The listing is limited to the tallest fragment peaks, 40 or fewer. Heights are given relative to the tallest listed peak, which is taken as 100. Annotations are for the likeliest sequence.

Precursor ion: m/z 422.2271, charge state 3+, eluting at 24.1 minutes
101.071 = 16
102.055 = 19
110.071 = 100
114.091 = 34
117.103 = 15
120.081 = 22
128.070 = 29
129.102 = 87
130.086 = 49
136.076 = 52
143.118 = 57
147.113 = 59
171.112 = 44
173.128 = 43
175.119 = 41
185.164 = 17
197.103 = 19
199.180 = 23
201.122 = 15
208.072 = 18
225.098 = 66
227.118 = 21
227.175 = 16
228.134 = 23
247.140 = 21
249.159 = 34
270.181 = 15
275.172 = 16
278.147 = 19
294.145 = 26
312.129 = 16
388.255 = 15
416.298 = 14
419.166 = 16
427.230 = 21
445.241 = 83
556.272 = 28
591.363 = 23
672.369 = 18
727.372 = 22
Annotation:
m/z 147.113: y1+ +K
m/z 275.172: y3+ +GA
m/z 388.255: y4+ +I
m/z 727.372: y7+ +N(+0.98)SH
m/z 225.098: b2+ +SH
m/z 312.129: b3+ +S
m/z 129.102: y1-H2O+
m/z 130.086: y1-NH3+
m/z 201.122: y2-NH3+
m/z 197.103: a2+
m/z 110.071: immonium H
Peptide: SHSLIN(+0.98)SHIGAK
Confidence: 0.95
Modified residues: deamidation on N6 | Formula: C54H89N17O18 | Monoisotopic mass: 1263.6571 Da | Backbone bonds with an ion: 6 of 11 | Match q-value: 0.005 | Protein: Myosin tail region-interacting protein MTI1 (BBC1, P47068) | Protein's organism: Saccharomyces cerevisiae | Precursor neutral mass: 1263.659 Da | Stretches of unproven order: S1-H2, N6-H8, G10-A11

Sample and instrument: organism=Saccharomyces cerevisiae. The sample: material: purified Dot1p protein (gel band). The sample was digested using trypsin. Instrument = Q Exactive HF.